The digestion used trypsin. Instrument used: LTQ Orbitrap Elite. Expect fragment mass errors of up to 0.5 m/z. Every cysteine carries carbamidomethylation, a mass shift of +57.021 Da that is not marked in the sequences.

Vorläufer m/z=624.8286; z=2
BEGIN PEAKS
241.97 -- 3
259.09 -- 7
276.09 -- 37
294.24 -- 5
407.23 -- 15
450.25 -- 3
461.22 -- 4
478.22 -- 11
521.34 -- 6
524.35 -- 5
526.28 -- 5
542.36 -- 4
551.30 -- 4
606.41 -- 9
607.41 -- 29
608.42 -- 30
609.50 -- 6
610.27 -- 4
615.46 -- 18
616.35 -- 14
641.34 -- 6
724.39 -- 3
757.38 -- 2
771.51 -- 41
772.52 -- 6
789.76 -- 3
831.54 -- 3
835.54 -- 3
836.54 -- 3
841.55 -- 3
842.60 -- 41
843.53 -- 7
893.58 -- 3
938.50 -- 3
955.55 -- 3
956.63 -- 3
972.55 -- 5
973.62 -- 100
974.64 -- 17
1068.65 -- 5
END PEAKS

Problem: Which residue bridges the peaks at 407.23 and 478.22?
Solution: The spacing of 70.99 matches alanine (A), whose residue mass is 71.04.

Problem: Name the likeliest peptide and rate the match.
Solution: FQMAYSNLLR(+6.02)
Confidence: 0.99

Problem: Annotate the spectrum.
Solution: 259.09 b2-NH3, 276.09 b2, 294.24 y2, 407.23 b3, 450.25 a4, 461.22 b4-NH3, 478.22 b4, 521.34 y4, 551.30 y9^2+, 608.42 y5, 609.50 y5 iso1, 641.34 b5, 771.51 y6, 772.52 y6 iso1, 842.60 y7, 843.53 y7 iso1, 938.50 b8-NH3, 973.62 y8, 974.64 y8 iso1, 1068.65 b9